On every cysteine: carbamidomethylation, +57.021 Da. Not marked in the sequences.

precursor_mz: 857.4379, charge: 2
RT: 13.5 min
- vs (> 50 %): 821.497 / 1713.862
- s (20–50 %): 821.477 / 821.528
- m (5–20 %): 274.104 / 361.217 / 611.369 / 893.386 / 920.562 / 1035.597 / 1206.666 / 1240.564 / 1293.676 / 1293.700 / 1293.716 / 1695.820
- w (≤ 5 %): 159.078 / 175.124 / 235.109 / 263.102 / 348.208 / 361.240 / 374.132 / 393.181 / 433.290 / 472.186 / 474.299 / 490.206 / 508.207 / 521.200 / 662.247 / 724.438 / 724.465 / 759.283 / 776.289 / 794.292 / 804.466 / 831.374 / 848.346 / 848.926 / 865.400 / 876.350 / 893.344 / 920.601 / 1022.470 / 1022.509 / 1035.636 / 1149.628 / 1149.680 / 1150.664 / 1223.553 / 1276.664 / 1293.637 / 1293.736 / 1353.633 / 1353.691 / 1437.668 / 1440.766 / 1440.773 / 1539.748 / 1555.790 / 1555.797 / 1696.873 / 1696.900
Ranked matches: {"SADFSGNDVPLHISVR": "99%"}
Modifications: none | Theoretical neutral mass: 1712.8482 Da | Mass error: +7.6 ppm | Backbone bonds with an ion: 13 of 15 | Neutral mass: 1712.861 Da
Ions assigned: 1713.862 is precursor, 821.497 is y7, 1206.666 is y11, 920.562 is y8, 361.217 is y3, 274.104 is b3, 1035.597 is y9, 1293.700 is y12, 611.369 is y5, 1240.564 is b12, 794.292 is b8, 1353.633 is b13, 474.299 is y4, 876.350 is b9-NH3, 235.109 is internal-FS, 724.438 is y6, 1149.628 is y10, 508.207 is b5, 804.466 is y7-NH3, 1539.748 is b15, 1555.790 is y14, 1440.766 is y13, 374.132 is internal-SGND, 1223.553 is b12-NH3, 776.289 is b8-H2O, 263.102 is internal-DF, 1276.664 is y12-NH3, 662.247 is b7-NH3, 159.078 is b2, 848.926 is precursor-NH3^2+

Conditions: The sample was sourced from Strongyloides stercoralis. Conditions of this sample: material: infective third-stage larvae (iL3); time: 3 days agar plate culture; extract: RapiGest SF in TEAB lysate, tryptic digest. Digest: trypsin. For these measurements the instrument was TripleTOF 5600.